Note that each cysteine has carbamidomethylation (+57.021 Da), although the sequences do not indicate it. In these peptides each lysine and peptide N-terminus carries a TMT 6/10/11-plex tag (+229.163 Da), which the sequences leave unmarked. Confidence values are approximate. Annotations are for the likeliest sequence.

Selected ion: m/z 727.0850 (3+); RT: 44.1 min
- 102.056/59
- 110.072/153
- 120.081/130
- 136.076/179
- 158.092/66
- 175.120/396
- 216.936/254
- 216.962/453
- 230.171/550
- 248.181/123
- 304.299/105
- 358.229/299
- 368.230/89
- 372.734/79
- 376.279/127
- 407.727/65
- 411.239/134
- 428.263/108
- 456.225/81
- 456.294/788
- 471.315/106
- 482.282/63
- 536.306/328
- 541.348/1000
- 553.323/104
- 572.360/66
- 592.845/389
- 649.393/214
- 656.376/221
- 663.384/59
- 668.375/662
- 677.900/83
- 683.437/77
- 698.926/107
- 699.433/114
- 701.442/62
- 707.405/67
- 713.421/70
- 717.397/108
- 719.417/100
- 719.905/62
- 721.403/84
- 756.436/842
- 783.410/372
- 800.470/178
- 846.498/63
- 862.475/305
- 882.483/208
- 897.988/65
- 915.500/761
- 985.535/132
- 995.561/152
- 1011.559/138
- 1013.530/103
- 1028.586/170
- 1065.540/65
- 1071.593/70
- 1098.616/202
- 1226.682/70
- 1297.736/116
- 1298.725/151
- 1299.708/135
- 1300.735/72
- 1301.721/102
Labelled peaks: 175.120 y1; 411.239 y3; 482.282 y4; 553.323 y5; 783.410 y7; 882.483 y8; 995.561 y9; 719.417 y13++; 428.263 b5++; 1071.593 b7; 536.306 b7++; 592.845 b8++; 649.393 b9++; 698.926 b10++; 158.092 y1-NH3; 721.403 prec-NH3+++; 102.056 imm E; 110.072 imm H; 230.171 whole tag; 699.433 b10++ M+1
Peptide matches:
1. RQEVISELLVTEAAHVR, probability 0.95
PTMs: only the fixed ones | Monoisotopic mass: 2178.2324 Da | Precursor mass error: +0.4 ppm | Intensity explained: 29% | Cleavages seen: 10 of 16 | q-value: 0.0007 | Stretches of unproven order: R1-V4, S6-E7, T11-E12, H15-V16

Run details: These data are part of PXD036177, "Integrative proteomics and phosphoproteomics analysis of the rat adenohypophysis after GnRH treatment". This one is from Rattus norvegicus. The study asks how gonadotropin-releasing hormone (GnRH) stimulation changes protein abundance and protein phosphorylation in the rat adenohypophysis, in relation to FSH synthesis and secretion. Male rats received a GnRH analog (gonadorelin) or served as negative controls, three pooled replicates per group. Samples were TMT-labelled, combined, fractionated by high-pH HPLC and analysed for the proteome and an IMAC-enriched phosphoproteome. Experimental condition: material: adenohypophysis; multiplexed conditions: negative control and GnRH (gonadorelin) treated. Digested with trypsin. Setup: Q Exactive HF, HCD.